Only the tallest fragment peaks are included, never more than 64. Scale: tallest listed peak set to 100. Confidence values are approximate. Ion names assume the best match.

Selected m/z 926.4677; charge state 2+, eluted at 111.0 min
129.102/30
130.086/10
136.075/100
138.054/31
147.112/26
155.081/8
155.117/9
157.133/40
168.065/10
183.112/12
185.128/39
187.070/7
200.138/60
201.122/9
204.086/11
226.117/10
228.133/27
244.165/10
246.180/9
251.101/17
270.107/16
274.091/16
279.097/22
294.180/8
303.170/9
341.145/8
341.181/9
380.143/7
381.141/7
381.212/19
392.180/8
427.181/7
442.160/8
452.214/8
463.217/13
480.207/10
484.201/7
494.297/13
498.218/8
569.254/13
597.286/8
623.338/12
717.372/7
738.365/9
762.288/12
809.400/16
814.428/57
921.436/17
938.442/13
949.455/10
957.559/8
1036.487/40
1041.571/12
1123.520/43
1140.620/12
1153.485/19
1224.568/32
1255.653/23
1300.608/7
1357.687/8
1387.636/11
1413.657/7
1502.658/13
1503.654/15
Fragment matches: 147.11 is y1, 246.18 is y2, 717.37 is y7, 814.43 is y8, 1140.62 is y11, 1255.65 is y12, 498.22 is b5, 597.29 is b6, 129.10 is y1-H2O, 130.09 is y1-NH3, 480.21 is b5-H2O, 201.12 is a2
Top candidate: VEGPDVDVNLPGADIDVK (prob. 0.90)
Elemental formula: C80H130N20O30
Theoretical neutral mass: 1850.9262 Da
Mass error: -2.9 ppm
Intensity explained: 19%
Cleavages seen: 7 of 17
Protein: AHNAK nucleoprotein (AHNAK, A0A671VWS5)
Measured neutral mass: 1850.921 Da

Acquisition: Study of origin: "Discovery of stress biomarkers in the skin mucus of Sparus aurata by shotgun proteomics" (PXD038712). Taxon: Sparus aurata. Sample conditions: material: skin mucus; treatment: hypoxia. Protease for the digest: trypsin. The experiment used Q Exactive as its mass spectrometer.